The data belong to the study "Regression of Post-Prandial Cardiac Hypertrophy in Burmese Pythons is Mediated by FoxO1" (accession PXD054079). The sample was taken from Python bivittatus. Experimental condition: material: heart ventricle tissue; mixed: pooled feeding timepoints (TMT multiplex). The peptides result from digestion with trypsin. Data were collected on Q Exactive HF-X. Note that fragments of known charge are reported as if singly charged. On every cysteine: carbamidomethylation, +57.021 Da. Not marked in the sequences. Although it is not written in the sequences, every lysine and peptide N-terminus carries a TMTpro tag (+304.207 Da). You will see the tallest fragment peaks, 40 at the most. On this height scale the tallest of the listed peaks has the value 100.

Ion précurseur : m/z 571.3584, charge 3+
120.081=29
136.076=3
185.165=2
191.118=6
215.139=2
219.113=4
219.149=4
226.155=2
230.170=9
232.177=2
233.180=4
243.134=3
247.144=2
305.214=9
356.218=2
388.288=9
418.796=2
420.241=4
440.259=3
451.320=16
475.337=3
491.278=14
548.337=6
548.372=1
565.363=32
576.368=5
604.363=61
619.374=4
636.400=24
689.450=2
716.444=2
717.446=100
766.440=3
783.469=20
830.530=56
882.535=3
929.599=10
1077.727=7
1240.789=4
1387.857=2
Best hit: DAIILVFANK, 0.99
Mods: only the fixed ones
Chemical formula: C68[13C]14H136N14[15N]4O20
Calculated mass: 1711.0529 Da
Share of listed intensity explained: 87%
Cleavages seen: 9 of 9
Protein: ADP-ribosylation factor 6 (LOC103053714, A0A9F2R6X3)
Protein positions: 164-173
Fragment assignments:
b4 717.446
b3 604.363
b5 830.530
y2 565.363
imm. F 120.081
y3 636.400
y4 783.469
y1 451.320
b2 491.278
b6 929.599
cleaved tag 305.214
y2-NH3 548.337
FA-CO internal 191.118
a3 576.368
b1 420.241
VF-CO internal 219.149
y3-NH3 619.374
FA internal 219.113
y5 882.535
y4-NH3 766.440
VF internal 247.144
a4 689.450